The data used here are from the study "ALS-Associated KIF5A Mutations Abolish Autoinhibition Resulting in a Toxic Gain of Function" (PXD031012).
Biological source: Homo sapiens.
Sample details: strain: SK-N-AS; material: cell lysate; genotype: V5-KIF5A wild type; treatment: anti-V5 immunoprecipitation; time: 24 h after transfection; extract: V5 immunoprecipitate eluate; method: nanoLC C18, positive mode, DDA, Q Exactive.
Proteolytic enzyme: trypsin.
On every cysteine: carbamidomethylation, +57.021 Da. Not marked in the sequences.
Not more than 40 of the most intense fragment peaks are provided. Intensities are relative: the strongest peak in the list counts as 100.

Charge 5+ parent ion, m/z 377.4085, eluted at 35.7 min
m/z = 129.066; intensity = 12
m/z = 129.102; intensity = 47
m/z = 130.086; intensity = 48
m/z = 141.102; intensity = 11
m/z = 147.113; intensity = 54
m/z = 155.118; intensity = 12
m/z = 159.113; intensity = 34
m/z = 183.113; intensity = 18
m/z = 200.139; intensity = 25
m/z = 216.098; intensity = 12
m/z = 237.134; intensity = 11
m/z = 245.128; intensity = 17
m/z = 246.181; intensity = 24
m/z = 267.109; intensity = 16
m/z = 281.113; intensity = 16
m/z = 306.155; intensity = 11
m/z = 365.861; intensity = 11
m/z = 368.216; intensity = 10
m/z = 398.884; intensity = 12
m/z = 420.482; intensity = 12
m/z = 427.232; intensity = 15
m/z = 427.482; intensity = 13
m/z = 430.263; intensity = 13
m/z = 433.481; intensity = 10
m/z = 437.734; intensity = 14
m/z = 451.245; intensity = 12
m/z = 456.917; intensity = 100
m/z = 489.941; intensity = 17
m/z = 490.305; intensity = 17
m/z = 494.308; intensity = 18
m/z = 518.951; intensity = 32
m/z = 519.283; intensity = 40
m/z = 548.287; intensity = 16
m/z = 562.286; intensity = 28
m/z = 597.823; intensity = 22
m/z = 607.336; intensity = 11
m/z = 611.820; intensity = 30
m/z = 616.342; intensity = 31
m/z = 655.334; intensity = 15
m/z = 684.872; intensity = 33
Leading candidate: TNLSVHEDKNRVPFVK
Posterior probability: 0.99
Also possible: nothing close
PTMs: none | Explained intensity: 61% | Cleavages seen: 11 of 15 | Protein match: Kinesin heavy chain isoform 5A (KIF5A, Q12840) | Neutral mass: 1882.006 Da
Ions assigned: y(1)-H2O+ at 129.102; y(1)-NH3+ at 130.086; y(1)+ at 147.113; b(2)+ at 216.098; internal VH at 237.134; internal PF at 245.128; y(2)+ at 246.181; internal HE at 267.109; y(9)+++ at 368.216; y(7)++ at 430.263; y(11)+++ at 456.917; y(12)+++ at 489.941; y(4)+ at 490.305; y(8)++ at 494.308; y(13)+++ at 518.951; y(13)+++ 13C at 519.283; y(10)-H2O++ at 607.336; y(10)++ at 616.342; y(11)++ at 684.872